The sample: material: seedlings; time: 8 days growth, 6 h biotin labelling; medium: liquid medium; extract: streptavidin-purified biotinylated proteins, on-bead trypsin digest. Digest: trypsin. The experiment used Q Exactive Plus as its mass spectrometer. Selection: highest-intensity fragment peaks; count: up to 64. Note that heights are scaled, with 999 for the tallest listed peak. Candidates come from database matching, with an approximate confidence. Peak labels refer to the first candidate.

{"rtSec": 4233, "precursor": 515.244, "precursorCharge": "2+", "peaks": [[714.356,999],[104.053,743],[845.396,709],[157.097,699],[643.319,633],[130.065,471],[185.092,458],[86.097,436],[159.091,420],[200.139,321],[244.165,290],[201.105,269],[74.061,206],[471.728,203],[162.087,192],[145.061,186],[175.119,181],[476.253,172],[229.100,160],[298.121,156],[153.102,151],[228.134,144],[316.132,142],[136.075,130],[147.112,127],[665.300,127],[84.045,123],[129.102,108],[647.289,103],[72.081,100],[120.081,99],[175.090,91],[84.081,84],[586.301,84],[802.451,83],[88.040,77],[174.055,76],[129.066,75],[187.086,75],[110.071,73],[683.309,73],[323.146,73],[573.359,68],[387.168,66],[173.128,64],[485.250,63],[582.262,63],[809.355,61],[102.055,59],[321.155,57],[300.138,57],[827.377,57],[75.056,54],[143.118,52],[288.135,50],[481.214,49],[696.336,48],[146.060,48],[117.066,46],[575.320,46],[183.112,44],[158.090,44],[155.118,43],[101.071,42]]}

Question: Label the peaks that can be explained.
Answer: y1 = 175.119; y3 = 485.250; y4 = 586.301; y5 = 643.319; y6 = 714.356; y7 = 845.396; y8 2+ = 471.728; b2 = 185.092; b3 = 316.132; b4 = 387.168; y1-NH3 = 158.090; y2-NH3 = 321.155; y7-H2O = 827.377; b3-H2O = 298.121; a2 = 157.097; a3 = 288.135; internal-AG-CO = 101.071; internal-AG = 129.066; internal-PM-CO = 201.105; internal-PM = 229.100; internal-PMA = 300.138; imm(T) = 74.061; imm(M) = 104.053; imm(F) = 120.081; imm(Y) = 136.075

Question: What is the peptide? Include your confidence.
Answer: SPMAGTFYR - 0.99

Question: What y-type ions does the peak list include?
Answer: y1, y3, y4, y5, y6, y7 and y8.